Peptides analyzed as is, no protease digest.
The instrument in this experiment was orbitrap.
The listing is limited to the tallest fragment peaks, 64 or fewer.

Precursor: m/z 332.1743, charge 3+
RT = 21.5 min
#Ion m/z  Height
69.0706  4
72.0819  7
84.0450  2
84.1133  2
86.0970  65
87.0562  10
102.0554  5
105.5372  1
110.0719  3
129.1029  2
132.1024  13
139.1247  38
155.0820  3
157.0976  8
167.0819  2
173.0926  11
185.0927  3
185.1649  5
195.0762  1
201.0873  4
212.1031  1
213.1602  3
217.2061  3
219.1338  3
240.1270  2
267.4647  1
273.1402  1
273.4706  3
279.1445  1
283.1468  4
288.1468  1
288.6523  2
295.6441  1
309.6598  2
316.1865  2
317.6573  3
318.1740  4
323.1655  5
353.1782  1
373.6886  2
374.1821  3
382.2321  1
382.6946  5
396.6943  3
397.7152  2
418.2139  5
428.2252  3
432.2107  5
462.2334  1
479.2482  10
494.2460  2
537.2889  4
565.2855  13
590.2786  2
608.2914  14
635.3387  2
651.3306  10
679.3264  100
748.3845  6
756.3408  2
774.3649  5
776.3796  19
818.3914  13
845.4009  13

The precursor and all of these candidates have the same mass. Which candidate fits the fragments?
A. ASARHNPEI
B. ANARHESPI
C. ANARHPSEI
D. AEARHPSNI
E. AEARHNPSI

The answer is AEARHNPSI, option E.

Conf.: 0.99
Assignments: y1 at 132.1024, y2 at 219.1338, y3 at 316.1865, y7(2+) at 397.7152, y8(2+) at 462.2334, b2 at 201.0873, b4 at 428.2252, b5 at 565.2855, b5(2+) at 283.1468, b6 at 679.3264, b7 at 776.3796, b8(2+) at 432.2107, b8-H2O at 845.4009, a2 at 173.0926, a5 at 537.2889, a6 at 651.3306, a7 at 748.3845, int. PS-CO at 157.0976, int. PS-H2O at 167.0819, int. PS at 185.0927, int. NP at 212.1031, int. ARHN at 479.2482, int. EARH at 494.2460, Imm-E-H2O at 84.0450, Imm-L/I at 86.0970, Imm-N at 87.0562, Imm-E at 102.0554, Imm-H at 110.0719